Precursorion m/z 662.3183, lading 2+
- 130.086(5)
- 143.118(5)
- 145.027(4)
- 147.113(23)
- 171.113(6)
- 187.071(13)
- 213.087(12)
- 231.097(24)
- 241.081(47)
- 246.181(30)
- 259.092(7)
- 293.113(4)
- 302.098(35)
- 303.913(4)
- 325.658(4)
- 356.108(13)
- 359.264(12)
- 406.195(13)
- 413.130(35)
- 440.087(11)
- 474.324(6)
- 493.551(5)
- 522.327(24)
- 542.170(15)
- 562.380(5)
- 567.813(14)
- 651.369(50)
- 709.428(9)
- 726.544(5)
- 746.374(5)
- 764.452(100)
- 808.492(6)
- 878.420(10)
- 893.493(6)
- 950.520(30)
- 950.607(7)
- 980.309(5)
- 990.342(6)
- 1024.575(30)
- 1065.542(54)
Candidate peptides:
  EEDGELEYLVK, probability 99%
Formula: C58H90N12O23
Calculated mass: 1322.6242 Da
Bonds covered: 9 of 10
Measured neutral mass: 1322.622 Da
Fragment matches: 130.09 -> y1-NH3 | 147.11 -> y1 | 187.07 -> internal GE | 231.10 -> a2 | 241.08 -> b2-H2O | 246.18 -> y2 | 259.09 -> b2 | 293.11 -> internal EY | 302.10 -> internal EDG | 356.11 -> b3-H2O | 359.26 -> y3 | 406.20 -> internal LEY | 413.13 -> b4-H2O | 522.33 -> y4 | 542.17 -> b5-H2O | 651.37 -> y5 | 764.45 -> y6 | 893.49 -> y7 | 950.52 -> y8 | 1065.54 -> y9

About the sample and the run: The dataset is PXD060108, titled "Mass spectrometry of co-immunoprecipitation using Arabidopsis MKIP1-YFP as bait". Species of origin: Arabidopsis thaliana. The sample: strain: Col-0; extract: anti-YFP co-immunoprecipitate. Digestion was done with trypsin. Data were collected on Q Exactive. Fragment m/z values are singly charged equivalents where a charge could be assigned, and as recorded otherwise.